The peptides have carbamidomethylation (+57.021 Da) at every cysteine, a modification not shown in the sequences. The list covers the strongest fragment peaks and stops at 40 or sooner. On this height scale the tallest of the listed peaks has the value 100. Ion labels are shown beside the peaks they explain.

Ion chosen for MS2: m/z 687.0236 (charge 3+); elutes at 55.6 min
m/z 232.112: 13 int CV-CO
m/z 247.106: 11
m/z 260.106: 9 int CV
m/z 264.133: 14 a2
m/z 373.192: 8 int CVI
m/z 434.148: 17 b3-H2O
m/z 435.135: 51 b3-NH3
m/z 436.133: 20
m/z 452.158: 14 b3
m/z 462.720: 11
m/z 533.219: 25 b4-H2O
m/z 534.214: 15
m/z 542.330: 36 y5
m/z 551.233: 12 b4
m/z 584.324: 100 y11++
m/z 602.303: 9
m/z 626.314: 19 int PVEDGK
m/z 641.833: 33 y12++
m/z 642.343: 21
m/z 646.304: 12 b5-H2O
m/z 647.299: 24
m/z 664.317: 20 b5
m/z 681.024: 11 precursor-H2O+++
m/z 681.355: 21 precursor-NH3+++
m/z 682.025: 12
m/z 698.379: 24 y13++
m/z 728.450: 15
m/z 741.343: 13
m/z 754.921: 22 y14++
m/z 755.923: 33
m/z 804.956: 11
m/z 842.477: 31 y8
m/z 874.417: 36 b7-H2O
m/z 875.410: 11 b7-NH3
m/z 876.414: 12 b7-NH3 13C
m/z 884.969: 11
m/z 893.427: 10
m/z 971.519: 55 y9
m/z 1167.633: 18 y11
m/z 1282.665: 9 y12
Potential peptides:
1) QYCVILDPVEDGKPQLGK [0.90]
Formula: C91H147N23O29S | Calculated monoisotopic mass: 2058.0456 Da | Error: +1.6 ppm | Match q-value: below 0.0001 | Neutral mass: 2058.049 Da | Order not shown by the fragments: Q1-C3, P8-V9, D11-K13, P14-K18

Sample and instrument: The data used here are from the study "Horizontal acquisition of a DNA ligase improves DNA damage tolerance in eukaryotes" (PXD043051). The specimen is from Adineta vaga. Recorded for this sample: material: whole animal soluble protein extract. The peptides come from proteins digested with trypsin. Recorded on timsTOF Pro.